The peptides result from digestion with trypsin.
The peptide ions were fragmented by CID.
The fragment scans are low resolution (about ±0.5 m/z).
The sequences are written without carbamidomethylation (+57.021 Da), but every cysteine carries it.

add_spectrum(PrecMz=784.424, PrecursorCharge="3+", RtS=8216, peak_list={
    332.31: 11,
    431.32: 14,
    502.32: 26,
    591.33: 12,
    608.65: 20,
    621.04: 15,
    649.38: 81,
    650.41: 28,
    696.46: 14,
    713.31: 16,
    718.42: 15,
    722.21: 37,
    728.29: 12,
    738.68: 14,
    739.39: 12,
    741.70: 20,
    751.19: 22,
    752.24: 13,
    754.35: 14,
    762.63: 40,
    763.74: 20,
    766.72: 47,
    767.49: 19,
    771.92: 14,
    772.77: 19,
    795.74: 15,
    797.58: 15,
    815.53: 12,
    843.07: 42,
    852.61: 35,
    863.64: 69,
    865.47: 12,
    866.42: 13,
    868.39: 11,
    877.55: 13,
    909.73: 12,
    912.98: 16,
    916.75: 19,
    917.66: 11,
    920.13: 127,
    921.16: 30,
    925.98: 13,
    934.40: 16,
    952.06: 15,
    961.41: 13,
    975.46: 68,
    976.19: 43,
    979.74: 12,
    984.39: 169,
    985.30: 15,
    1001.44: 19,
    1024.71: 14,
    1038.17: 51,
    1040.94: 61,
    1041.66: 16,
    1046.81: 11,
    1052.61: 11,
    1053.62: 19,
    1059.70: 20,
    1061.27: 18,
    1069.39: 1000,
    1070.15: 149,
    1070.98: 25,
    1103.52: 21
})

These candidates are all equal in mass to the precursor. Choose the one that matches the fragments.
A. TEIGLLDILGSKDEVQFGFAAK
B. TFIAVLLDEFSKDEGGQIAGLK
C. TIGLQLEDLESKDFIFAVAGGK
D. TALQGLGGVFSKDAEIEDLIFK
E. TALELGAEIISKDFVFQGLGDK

Candidate C.

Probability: 0.99
Fragment assignments: 502.32 (y6); 649.38 (y7); 650.41 (y7+i); 722.21 (b13²⁺); 762.63 (y8); 763.74 (y8+i); 843.07 (b15-H2O²⁺); 863.64 (y16²⁺); 920.13 (y17²⁺); 984.39 (y18²⁺); 1040.94 (y19²⁺); 1069.39 (y20²⁺)